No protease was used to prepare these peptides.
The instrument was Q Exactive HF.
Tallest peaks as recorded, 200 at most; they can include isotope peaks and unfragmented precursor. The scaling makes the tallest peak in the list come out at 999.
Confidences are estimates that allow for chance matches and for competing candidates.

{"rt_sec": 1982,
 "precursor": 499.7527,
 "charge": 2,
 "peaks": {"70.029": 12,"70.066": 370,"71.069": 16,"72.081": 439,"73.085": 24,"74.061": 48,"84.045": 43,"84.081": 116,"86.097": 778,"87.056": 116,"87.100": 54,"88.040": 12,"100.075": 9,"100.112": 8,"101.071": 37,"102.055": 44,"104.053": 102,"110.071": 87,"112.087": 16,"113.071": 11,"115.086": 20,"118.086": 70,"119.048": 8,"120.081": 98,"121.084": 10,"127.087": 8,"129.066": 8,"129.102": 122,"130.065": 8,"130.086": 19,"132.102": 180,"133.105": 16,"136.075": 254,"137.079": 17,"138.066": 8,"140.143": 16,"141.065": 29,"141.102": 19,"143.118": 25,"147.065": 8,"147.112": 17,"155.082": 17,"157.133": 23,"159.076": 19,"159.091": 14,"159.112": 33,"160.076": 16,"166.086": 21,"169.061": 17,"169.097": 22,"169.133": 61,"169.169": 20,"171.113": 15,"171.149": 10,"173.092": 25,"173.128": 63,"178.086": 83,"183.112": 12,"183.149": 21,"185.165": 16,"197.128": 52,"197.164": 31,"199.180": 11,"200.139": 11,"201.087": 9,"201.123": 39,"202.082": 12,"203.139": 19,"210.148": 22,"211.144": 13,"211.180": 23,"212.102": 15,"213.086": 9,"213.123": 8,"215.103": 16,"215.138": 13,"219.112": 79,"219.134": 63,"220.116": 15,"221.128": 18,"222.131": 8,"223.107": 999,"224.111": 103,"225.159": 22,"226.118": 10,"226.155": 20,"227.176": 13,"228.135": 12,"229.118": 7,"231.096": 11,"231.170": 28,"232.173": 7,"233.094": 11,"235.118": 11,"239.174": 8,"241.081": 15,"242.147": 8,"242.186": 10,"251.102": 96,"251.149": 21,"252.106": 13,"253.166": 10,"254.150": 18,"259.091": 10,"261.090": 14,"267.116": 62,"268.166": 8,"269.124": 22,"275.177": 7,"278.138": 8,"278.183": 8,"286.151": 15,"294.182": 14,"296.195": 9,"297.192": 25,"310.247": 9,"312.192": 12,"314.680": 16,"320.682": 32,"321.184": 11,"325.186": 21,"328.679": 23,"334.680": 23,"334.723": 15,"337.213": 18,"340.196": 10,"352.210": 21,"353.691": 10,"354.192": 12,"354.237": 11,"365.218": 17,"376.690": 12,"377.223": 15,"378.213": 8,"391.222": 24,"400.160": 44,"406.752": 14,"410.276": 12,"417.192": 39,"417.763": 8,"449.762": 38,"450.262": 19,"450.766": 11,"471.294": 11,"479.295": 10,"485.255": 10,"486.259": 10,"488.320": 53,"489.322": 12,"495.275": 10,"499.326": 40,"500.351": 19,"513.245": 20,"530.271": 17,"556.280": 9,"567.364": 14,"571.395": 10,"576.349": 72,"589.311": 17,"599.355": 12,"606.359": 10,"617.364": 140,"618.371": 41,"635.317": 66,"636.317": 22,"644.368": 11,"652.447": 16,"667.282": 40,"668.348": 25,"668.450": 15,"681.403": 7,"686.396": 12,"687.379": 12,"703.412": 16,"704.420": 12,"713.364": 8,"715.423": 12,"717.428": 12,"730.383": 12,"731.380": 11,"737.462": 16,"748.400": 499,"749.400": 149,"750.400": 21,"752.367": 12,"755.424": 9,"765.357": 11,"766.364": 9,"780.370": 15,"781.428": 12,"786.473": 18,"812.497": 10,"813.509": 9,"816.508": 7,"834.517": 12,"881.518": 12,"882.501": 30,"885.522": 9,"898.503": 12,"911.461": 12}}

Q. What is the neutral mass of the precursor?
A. It is 997.491 Da, since (m/z − 1.00728) × 2 gives that value.

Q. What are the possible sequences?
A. SYMERLSL 0.99

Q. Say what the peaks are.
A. 84.045 -> imm. E-H2O; 86.097 -> imm. L/I; 87.100 -> imm. L/I 13C; 102.055 -> imm. E; 104.053 -> imm. M; 112.087 -> imm. R-NH3; 132.102 -> y1; 133.105 -> y1 13C; 136.075 -> imm. Y; 137.079 -> imm. Y 13C; 201.123 -> y2-H2O; 219.134 -> y2; 223.107 -> a2; 224.111 -> a2 13C; 233.094 -> b2-H2O; 251.102 -> b2; 252.106 -> b2 13C; 261.090 -> internal ME; 286.151 -> internal ER; 417.192 -> internal MER; 471.294 -> y4-NH3; 488.320 -> y4; 489.322 -> y4 13C; 530.271 -> internal MERL; 599.355 -> y5-H2O; 617.364 -> y5; 618.371 -> y5 13C; 667.282 -> b5; 730.383 -> y6-H2O; 731.380 -> y6-H2O 13C; 748.400 -> y6; 749.400 -> y6 13C; 750.400 -> y6 13C2; 780.370 -> b6; 911.461 -> y7

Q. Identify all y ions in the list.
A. y1, y2, y4, y5, y6 and y7.

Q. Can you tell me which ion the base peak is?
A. The ion a2 gives the peak at m/z 223.107; it corresponds to the first 2 residues (SY), charge 1+, minus CO.